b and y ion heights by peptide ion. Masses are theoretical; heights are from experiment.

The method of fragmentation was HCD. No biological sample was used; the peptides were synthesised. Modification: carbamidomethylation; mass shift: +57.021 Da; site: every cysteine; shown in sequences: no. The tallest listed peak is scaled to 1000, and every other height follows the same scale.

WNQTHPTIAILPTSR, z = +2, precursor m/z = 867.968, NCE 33
- 1068.641=1000 "y10"
- 175.119=189 "y1"
- 1205.700=162 "y11"
- 667.295=140 "b5"
- 429.188=129 "b3"
- 757.457=128 "y7"
- 460.251=104 "y4"
- 1306.748=96 "y12"
- 301.130=91 "b2"
- 530.236=76 "b4"
- 971.588=66 "y9"
- 870.541=61 "y8"

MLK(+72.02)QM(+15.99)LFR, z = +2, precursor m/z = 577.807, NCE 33
- 910.482=1000 "y6"
- 710.365=842 "y5"
- 175.119=448 "y1"
- 582.307=336 "y4"
- 445.248=317 "b3"
- 455.744=314 "y6^2+"
- 322.187=281 "y2"
- 435.271=256 "y3"
- 1023.566=235 "y7"
- 245.132=216 "b2"
- 512.286=161 "y7^2+"
- 573.307=41 "b4"

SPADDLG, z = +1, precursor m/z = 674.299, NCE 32
- 486.183=1000 "b5"
- 185.092=650 "b2"
- 371.156=530 "b4"
- 256.129=500 "b3"
- 599.267=260 "b6"
- 587.267=190 "y6"
- 189.123=40 "y2"

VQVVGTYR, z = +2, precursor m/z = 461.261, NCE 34
- 694.388=1000 "y6"
- 595.320=590 "y5"
- 228.134=581 "b2"
- 496.251=368 "y4"
- 175.119=123 "y1"
- 822.447=95 "y7"
- 327.203=78 "b3"
- 338.182=33 "y2"
- 439.230=29 "y3"
- 298.164=15 "y5^2+"

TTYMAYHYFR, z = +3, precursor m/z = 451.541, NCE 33
- 175.119=1000 "y1"
- 589.752=531 "b9^2+"
- 856.410=214 "y6"
- 622.310=160 "y4"
- 322.187=155 "y2"
- 203.103=126 "b2"
- 485.251=113 "y3"
- 494.229=93 "y7^2+"
- 785.373=93 "y5"
- 987.451=87 "y7"

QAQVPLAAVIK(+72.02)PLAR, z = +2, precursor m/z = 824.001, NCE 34
- 1220.772=1000 "y11"
- 328.162=362 "b3"
- 1010.636=110 "y9"
- 939.599=102 "y8"
- 200.103=86 "b2"
- 456.293=79 "y4"
- 769.493=77 "y6"
- 868.561=71 "y7"
- 1319.841=64 "y12"
- 656.409=49 "y5"
- 175.119=47 "y1"
- 427.230=46 "b4"
- 1123.720=44 "y10"
- 1447.900=30 "y13"
- 878.509=8 "b9"
- 637.367=8 "b6"
- 610.890=8 "y11^2+"
- 246.156=7 "y2"

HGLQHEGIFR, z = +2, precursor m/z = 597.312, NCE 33
- 1056.558=1000 "y9"
- 195.088=803 "b2"
- 758.394=666 "y6"
- 175.119=661 "y1"
- 999.537=534 "y8"
- 492.293=469 "y4"
- 528.783=407 "y9^2+"
- 886.453=383 "y7"
- 621.336=353 "y5"
- 308.172=352 "b3"
- 436.230=217 "b4"
- 500.272=193 "y8^2+"
- 322.187=147 "y2"

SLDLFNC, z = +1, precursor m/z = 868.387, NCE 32
- 316.150=1000 "b3"
- 293.091=370 "y2"
- 201.123=270 "b2"
- 429.234=180 "b4"
- 179.048=170 "y1"
- 440.160=150 "y3"
- 576.303=60 "b5"
- 690.346=20 "b6"

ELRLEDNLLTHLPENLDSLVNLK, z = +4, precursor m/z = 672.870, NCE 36
- 788.451=1000 "y7"
- 673.424=990 "y6"
- 473.308=920 "y4"
- 870.432=770 "b7"
- 374.240=690 "y3"
- 667.857=600 "b11^2+"
- 724.399=600 "b12^2+"
- 756.389=490 "b6"
- 894.468=380 "b15^2+"
- 1197.647=380 "b10"
- 586.392=340 "y5"
- 983.516=340 "b8"
- 837.446=330 "b14^2+"
- 260.197=290 "y2"
- 1447.790=290 "b12"
- 1096.600=220 "b9"
- 147.113=190 "y1"
- 1334.706=160 "b11"
- 1241.674=120 "y11"
- 901.535=110 "y8"
- 599.327=100 "b10^2+"
- 641.362=90 "b5"
- 492.261=70 "b8^2+"
- 399.235=60 "b3"
- 739.390=50 "b19^3+"
- 1008.523=50 "b17^2+"
- 435.719=40 "b7^2+"
- 772.925=40 "b13^2+"
- 1015.578=40 "y9"
- 512.319=30 "b4"
- 951.010=30 "b16^2+"
- 237.158=20 "y4^2+"
- 243.134=20 "b2"
- 293.700=20 "y5^2+"
- 1223.669=20 "y21^2+"